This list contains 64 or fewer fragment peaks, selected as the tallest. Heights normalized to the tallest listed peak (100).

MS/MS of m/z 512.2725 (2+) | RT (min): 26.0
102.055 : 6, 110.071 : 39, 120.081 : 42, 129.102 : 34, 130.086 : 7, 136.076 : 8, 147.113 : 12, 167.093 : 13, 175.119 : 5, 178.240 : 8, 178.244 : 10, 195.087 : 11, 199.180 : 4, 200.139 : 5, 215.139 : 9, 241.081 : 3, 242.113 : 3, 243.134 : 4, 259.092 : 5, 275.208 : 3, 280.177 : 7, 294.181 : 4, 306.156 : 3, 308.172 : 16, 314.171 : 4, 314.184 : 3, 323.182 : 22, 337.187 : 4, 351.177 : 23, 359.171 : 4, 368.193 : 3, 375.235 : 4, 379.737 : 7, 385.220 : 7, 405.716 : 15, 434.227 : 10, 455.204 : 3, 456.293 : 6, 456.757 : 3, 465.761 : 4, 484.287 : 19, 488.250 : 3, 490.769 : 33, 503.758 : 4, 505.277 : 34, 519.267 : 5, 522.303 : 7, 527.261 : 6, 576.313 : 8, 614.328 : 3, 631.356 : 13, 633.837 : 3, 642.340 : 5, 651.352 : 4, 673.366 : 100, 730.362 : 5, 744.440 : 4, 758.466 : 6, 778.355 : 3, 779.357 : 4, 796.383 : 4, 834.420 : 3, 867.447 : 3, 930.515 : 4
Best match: [+43.0058]-IGHPAPNFK, 85%
Modified residues: carbamylation on the N-terminus; Molecular formula: C47H70N14O12; Calculated mass: 1022.5298 Da; Precursor error: +0.7 ppm; Intensity explained: 62%; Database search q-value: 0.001; From protein: Peroxiredoxin-1 (PRDX1, Q06830); Organism: Homo sapiens
Peaks accounted for:
110.071  immonium H
120.081  immonium F
129.102  a1
130.086  y1-NH3
147.113  y1
167.093  GH-CO internal
195.087  GH internal
294.181  y2
306.156  HPA internal
323.182  a3
337.187  y6++
351.177  b3
359.171  PNF internal
405.716  y7++
434.227  y8++
488.250  y4-NH3
503.758  parent-NH3++
505.277  y4
519.267  b5
527.261  PAPNF internal
576.313  y5
673.366  y6
730.362  b7
867.447  y8

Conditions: Source species: Homo sapiens. Protease used: trypsin. These are HCD spectra acquired on Orbitrap Fusion Lumos.